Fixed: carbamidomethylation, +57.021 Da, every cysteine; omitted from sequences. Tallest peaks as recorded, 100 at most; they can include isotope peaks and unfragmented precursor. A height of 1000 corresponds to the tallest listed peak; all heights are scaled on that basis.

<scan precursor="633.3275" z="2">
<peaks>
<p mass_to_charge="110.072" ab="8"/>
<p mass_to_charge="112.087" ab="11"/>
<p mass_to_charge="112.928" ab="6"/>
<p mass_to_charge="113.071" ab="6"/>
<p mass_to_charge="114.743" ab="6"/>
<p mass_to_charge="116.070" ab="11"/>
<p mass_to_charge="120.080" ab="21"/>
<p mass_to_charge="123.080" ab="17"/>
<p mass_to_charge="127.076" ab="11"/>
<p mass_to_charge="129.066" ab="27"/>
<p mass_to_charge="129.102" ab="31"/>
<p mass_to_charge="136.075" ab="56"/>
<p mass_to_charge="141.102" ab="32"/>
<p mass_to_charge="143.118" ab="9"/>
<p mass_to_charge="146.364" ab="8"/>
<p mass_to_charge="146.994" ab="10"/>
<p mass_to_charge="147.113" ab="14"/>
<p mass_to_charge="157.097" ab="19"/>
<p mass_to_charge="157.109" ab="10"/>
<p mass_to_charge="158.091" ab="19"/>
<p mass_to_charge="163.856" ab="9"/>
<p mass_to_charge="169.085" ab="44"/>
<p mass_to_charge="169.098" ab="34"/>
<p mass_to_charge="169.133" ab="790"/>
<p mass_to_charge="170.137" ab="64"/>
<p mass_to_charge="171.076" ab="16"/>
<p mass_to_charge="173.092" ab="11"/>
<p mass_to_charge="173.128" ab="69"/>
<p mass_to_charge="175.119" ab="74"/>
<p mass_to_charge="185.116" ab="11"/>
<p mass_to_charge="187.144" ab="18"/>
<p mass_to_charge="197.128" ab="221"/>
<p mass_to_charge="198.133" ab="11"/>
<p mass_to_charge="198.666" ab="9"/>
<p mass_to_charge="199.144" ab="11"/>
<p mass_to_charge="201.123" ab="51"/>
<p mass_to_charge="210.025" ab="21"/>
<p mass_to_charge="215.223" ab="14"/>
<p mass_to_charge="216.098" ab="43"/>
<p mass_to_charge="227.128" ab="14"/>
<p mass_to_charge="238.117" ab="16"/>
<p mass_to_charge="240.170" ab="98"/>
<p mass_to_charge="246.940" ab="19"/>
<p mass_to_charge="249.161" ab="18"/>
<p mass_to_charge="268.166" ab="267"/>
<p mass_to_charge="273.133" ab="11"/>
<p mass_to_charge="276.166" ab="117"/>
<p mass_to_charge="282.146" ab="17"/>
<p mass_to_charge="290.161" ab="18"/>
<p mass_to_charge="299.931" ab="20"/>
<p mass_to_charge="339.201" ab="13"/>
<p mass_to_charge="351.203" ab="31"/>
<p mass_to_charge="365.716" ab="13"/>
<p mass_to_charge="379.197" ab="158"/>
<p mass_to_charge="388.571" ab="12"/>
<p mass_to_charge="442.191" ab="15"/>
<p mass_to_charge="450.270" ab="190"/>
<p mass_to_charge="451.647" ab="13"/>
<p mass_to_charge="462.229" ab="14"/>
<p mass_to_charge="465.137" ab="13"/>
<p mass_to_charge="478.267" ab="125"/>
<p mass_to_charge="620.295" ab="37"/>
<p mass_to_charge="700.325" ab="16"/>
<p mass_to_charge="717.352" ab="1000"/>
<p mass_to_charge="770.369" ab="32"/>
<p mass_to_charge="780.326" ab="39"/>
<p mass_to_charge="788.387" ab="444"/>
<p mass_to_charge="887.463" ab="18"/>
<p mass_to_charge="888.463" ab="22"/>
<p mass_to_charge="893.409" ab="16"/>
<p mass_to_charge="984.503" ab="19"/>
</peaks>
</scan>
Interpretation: [Gln->pyro-Glu]-QVAPVAPSAGETR
Est. probability: 0.99
Modified residues: cyclisation to pyroglutamate on the N-terminus | Chemical formula: C54H88N16O19 | Intensity explained: 81% | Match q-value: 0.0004 | Residues whose order the peaks leave open: Q1-A3, S8-A9, G10-E11
Peak identities: 112.087: immonium R-NH3 | 129.066: int(AG) | 141.102: int(AP-CO) | 157.109: y(1)-H2O+ | 158.091: y(1)-NH3+ | 169.098: int(AP) | 169.133: int(PV-CO) | 170.137: int(PV-CO) isotope | 175.119: y(1)+ | 197.128: int(PV) | 198.133: int(PV) isotope | 216.098: int(SAG) | 268.166: int(VAP) | 276.166: y(2)+ | 282.146: b(3)+ | 339.201: int(APVA) | 351.203: a(4)+ | 379.197: b(4)+ | 442.191: int(PSAGE) | 450.270: a(5)+ | 462.229: y(4)+ | 478.267: b(5)+ | 620.295: y(6)+ | 700.325: y(7)-NH3+ | 717.352: y(7)+ | 788.387: y(8)+ | 887.463: y(9)+ | 984.503: y(10)+

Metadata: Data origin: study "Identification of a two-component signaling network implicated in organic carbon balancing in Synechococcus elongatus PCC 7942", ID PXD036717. Sample origin: Synechococcus elongatus PCC 7942 = FACHB-805. The sample: strain: PCC 7942; material: cells; genotype: sucrose export strain (CscB-SPS); extract: streptavidin-enriched biotinylated proteins; comparison: ManS-APEX2 bait versus parent strain without fusion. The protein sample was treated with trypsin for digestion. The mass spectrometer used for acquisition was Q Exactive. Peaks come from MaxQuant's processed lists, in which most multiply charged fragments are given as 1+.